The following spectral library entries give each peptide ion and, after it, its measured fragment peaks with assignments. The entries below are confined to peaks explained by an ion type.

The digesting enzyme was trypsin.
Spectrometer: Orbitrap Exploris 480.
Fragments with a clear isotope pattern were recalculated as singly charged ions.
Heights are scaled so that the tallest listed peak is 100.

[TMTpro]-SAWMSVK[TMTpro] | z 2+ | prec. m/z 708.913
305.214   33 "tag ion"; 392.246   45 "b1"; 451.320   60 "y1"; 463.283   41 "b2"; 550.386   24 "y2";
637.420   31 "y3"; 649.363   39 "b3"; 768.456   25 "y4"; 780.403   20 "b4"; 867.433   23 "b5";
948.496   11 "b6-H2O"; 954.544   13 "y5"; 966.500   17 "b6"; 1025.581   11 "y6"; 1416.816   100 "parent"
Posterior probability: 0.99

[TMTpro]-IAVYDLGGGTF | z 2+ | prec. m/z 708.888
120.080   14 "Imm-F"; 136.075   26 "Imm-Y"; 159.076   10 "internal GT"; 166.086   23 "y1"; 172.071   3 "internal GGG";
198.086   3 "internal GGT-H2O"; 216.097   8 "internal GGT"; 229.118   3 "internal DL"; 249.123   13 "y2-H2O"; 267.133   13 "y2";
273.118   10 "internal GGGT"; 279.097   17 "internal YD"; 305.214   7 "tag ion"; 306.144   22 "y3-H2O"; 363.165   10 "y4-H2O";
378.165   4 "internal VYD"; 390.303   8 "a1"; 418.297   31 "b1"; 420.186   10 "y5-H2O"; 489.334   53 "b2";
560.408   5 "a3"; 588.403   71 "b3"; 751.465   17 "b4"; 866.490   100 "b5"; 979.576   11 "b6";
1093.619   4 "b8"
Posterior probability: 0.99

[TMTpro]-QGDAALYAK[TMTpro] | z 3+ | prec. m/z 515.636
136.075   92 "Imm-Y"; 305.214   11 "tag ion"; 433.272   13 "b1"; 451.319   59 "y1"; 522.356   66 "y2";
605.320   46 "b3"; 648.364   4 "a4"; 676.357   75 "b4"; 685.419   31 "y3"; 719.399   6 "a5";
747.394   100 "b5"; 798.505   3 "y4"; 860.478   28 "b6"
Posterior probability: 0.99

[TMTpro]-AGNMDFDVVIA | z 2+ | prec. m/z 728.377
120.080   54 "Imm-F"; 185.164   8 "internal VI-CO"; 203.139   15 "y2"; 213.160   3 "internal VI"; 235.107   3 "internal DF-CO";
247.074   7 "internal MD"; 263.102   20 "internal DF"; 305.214   9 "tag ion"; 348.256   6 "a1"; 376.251   17 "b1";
378.129   7 "internal DFD"; 433.271   7 "b2"; 547.315   48 "b3"; 678.355   20 "b4"; 776.352   4 "b5-NH3";
793.381   73 "b5"; 1055.475   100 "b7"; 1154.547   7 "b8"
Posterior probability: 0.99